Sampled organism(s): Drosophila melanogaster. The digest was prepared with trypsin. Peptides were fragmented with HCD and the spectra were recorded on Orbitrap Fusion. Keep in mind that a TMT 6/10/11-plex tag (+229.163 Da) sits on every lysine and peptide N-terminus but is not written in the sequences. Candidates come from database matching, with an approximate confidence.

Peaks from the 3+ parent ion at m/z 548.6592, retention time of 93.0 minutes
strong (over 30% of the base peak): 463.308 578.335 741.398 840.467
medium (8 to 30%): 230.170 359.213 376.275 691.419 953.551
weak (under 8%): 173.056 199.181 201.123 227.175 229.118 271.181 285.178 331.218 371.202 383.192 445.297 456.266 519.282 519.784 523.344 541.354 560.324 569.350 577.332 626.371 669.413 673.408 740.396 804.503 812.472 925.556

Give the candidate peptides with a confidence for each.
EPLGDVLLDSK
Confidence in the match: 99%

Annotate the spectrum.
{"int(GD)": 173.056, "int(LL-CO)": 199.181, "int(LD-CO)": 201.123, "int(LL)": 227.175, "int(LD)": 229.118, "whole tag": 230.170, "a1+": 331.218, "b1+": 359.213, "y1+": 376.275, "int(PLGD)": 383.192, "y2-H2O+": 445.297, "b2+": 456.266, "y2+": 463.308, "a3+": 541.354, "y3-H2O+": 560.324, "b3+": 569.350, "y3+": 578.335, "b4+": 626.371, "y4-H2O+": 673.408, "y4+": 691.419, "b5+": 741.398, "y5+": 804.503, "a6+": 812.472, "b6+": 840.467, "a7+": 925.556, "b7+": 953.551}

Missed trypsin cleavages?
No missed cleavages.

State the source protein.
phosphatidylinositol-3,5-bisphosphate 3-phosphatase (Mtmr6, Q8MLR7), residues 578 to 588.